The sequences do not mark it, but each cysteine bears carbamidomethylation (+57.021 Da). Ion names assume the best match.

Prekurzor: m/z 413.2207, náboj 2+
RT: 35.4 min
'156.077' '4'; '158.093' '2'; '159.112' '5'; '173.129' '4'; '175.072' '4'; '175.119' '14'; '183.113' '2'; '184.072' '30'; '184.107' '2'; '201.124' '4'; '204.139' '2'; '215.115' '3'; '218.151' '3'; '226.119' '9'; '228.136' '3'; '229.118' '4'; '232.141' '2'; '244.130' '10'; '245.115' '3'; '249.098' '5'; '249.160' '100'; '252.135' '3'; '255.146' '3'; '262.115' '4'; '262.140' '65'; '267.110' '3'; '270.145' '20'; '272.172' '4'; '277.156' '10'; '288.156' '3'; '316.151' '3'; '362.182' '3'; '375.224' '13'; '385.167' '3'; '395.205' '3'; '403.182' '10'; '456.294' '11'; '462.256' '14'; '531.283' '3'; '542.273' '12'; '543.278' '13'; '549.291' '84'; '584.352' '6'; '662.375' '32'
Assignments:
- 262.140: y_2 +DK
- 375.224: y_3 +I
- 462.256: y_4 +S
- 549.291: y_5 +S
- 662.375: y_6 +L
- 277.156: b_2 +YL
- 244.130: y_2-H2O
- 245.115: y_2-NH3
- 531.283: y_5-H2O
- 249.160: a_2
- 173.129: LS-CO internal
- 175.072: SS internal
- 183.113: LS-H2O internal
- 201.124: LS internal
- 229.118: ID internal
- 270.145: LSS-H2O internal
- 288.156: LSS internal
- 316.151: SID internal
- 403.182: SSID internal
Ranking:
1. YLSSIDK - confident, 99%
Cleavages seen: 5 of 6; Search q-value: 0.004; Measured neutral mass: 824.427 Da; Specificity: one end was not made by the enzyme; Residues whose order the peaks leave open: D6-K7

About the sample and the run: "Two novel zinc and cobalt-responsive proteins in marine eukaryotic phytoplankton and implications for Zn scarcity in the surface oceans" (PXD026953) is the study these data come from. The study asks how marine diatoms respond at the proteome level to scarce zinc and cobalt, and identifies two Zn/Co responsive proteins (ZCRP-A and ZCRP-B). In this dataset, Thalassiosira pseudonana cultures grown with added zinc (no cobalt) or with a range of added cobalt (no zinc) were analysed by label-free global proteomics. Conditions of this sample: organism: Thalassiosira pseudonana; strain: CCMP1335; material: whole cells; treatment: cobalt added (no zinc); time: log phase; medium: EDTA-buffered trace metal seawater medium. Proteins were digested with trypsin. The measurements were made on Q Exactive.